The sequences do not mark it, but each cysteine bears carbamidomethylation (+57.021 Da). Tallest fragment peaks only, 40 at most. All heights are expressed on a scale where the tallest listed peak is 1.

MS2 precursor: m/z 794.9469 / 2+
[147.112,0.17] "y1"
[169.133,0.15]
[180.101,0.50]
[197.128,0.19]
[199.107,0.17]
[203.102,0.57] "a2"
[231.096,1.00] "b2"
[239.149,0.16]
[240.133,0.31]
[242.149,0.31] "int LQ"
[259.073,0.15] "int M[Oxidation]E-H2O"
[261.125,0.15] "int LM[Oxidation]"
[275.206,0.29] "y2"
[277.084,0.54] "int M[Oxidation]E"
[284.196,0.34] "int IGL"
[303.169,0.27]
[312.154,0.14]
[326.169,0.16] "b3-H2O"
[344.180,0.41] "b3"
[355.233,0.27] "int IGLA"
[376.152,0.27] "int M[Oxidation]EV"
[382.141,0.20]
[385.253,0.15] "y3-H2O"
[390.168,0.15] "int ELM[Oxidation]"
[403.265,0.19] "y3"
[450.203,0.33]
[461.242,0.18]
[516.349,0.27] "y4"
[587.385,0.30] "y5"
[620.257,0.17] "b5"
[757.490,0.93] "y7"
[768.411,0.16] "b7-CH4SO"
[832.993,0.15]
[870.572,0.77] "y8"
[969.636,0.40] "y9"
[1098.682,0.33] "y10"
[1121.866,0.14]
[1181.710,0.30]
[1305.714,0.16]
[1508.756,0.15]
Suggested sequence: TELM[Oxidation]EVIGLALQKK - 99%
Modified residues: oxidation on M4
Formula: C70H125N17O22S
Theoretical neutral mass: 1587.8906 Da
Mass error: -7.1 ppm
Bonds covered: 11 of 13
Protein match: alcohol dehydrogenase (Fjoh_4167, A5FC99)
Species: Flavobacterium johnsoniae
Observed mass: 1587.879 Da

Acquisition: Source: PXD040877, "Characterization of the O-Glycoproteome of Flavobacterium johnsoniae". Sample: Flavobacterium johnsoniae UW101. Sample conditions: strain: UW101; material: soluble fraction; extract: SDS-PAGE gel bands, trypsin digest. Digestion protease: trypsin. What were the spectra measured on? Orbitrap Fusion Lumos.